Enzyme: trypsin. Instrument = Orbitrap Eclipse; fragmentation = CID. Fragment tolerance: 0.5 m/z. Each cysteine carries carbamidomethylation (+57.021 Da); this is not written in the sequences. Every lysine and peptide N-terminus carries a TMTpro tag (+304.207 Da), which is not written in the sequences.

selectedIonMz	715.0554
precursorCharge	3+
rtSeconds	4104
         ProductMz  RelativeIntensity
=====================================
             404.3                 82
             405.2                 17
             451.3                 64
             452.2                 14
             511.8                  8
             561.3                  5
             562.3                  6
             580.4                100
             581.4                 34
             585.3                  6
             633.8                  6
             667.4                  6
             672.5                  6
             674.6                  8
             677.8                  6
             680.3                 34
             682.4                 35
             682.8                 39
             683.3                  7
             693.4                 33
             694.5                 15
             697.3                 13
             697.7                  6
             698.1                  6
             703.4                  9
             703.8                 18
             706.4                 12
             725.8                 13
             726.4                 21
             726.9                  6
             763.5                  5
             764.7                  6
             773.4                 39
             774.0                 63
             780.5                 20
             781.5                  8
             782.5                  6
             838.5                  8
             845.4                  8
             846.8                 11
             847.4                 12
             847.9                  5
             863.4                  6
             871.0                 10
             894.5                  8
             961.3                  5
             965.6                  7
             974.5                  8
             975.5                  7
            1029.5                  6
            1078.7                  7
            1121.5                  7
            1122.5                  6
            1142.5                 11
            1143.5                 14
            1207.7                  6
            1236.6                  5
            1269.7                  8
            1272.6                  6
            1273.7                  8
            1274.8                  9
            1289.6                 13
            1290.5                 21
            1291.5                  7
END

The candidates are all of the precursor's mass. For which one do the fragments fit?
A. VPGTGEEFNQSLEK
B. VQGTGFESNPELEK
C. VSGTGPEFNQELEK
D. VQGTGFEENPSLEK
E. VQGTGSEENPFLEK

A, namely VPGTGEEFNQSLEK. Matches (b and y ions) = 10 for A, 7 for B, 5 for C, 8 for D and 5 for E.

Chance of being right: 99%
Ion assignments: 451.3 y1 | 580.4 y2 | 693.4 y3 | 780.5 y4 | 511.8 y6^2 | 585.3 y7^2 | 404.3 b1 | 845.4 b6 | 974.5 b7 | 1121.5 b8 | 561.3 b8^2 | 682.8 b10^2 | 725.8 b11^2 | 847.4 b13^2 | 562.3 y2-18 | 763.5 y4-17 | 773.4 b12-18^2 | 405.2 b1 isotope | 452.2 y1 isotope | 581.4 y2 isotope | 694.5 y3 isotope | 781.5 y4 isotope